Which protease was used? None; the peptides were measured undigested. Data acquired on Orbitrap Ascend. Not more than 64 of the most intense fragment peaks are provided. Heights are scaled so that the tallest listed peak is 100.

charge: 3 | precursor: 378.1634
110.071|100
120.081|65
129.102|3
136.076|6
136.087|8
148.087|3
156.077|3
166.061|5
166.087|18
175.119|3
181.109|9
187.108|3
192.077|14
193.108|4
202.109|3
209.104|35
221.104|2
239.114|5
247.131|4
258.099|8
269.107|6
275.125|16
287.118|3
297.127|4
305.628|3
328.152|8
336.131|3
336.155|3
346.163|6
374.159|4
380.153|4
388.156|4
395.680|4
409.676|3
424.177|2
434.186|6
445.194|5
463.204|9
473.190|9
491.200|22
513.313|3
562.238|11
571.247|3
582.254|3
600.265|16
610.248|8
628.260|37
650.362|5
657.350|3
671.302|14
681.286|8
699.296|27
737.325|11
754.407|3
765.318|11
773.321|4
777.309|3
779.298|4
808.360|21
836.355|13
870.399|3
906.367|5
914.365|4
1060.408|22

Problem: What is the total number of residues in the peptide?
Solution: Length: 9 residues.

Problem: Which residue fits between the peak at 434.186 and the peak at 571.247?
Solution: The spacing comes out at 137.061. That corresponds to histidine (H), residue mass 137.059.

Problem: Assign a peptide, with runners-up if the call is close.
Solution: {"AHHTDHHMF": 0.99}

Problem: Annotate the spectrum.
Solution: y_1 166.087, y_2 297.127, y_3 434.186, y_4 571.247, b_2 209.104, b_3 346.163, b_5 562.238, b_6 699.296, b_7 836.355, y_7-H2O 906.367, b_3-H2O 328.152, b_6-H2O 681.286, b_7-H2O++ 409.676, a_2 181.109, a_6 671.302, a_7 808.360, int(HT-H2O) 221.104, int(HT) 239.114, int(HH-CO) 247.131, int(HM) 269.107, int(HH) 275.125, int(HHTD) 491.200, immonium H 110.071, immonium F 120.081

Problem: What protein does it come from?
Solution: Lathosterol oxidase (SC5D, O75845), residues 227 to 235.

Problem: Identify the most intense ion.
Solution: Peak m/z 110.071 -> immonium H: the immonium ion of histidine.